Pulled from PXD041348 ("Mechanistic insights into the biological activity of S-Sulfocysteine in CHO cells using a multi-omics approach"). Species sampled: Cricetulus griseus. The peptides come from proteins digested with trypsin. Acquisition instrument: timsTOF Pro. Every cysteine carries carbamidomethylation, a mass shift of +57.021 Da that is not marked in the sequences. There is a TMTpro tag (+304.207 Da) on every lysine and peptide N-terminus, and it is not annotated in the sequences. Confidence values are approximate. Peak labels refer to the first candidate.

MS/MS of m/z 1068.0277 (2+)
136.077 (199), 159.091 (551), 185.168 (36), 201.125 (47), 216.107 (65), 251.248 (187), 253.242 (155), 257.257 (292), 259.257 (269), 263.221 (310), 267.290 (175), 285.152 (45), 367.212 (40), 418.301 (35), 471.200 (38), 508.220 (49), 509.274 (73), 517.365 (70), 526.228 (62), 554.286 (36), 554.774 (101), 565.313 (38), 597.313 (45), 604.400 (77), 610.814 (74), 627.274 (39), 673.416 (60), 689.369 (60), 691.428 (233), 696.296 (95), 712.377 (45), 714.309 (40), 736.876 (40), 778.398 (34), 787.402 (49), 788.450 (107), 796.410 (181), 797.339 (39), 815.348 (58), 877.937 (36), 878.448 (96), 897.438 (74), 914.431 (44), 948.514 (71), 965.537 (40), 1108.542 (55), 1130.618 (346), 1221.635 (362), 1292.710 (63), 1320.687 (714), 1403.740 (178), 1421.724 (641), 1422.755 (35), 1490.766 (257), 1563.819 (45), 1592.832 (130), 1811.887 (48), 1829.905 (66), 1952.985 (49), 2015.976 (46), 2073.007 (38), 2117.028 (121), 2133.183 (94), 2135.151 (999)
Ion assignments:
  526.23 y4
  627.27 y5 +T
  714.31 y6 +S
  815.35 y7 +T
  914.43 y8 +V
  418.30 b1 +L
  517.37 b2 +V
  604.40 b3 +S
  691.43 b4 +S
  948.51 b6 +PC
  1108.54 b7 +C
  1221.64 b8 +I
  1320.69 b9 +V
  1421.72 b10 +T
  1829.91 b14
  2015.98 b15 +W
  508.22 y4-H2O
  696.30 y6-H2O
  797.34 y7-H2O
  673.42 b4-H2O
  1403.74 b10-H2O
  1490.77 b11-H2O
  1811.89 b14-H2O
  136.08 immonium Y
  159.09 immonium W
Possible sequences:
1. LVSSPCCIVTSTYGWT 99%
Modifications: only the fixed ones
Mass error: +0.4 ppm
Explained intensity: 46%
Cleavages seen: 13 of 15
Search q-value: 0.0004
Measured neutral mass: 2134.041 Da
Termini: one end was not made by the enzyme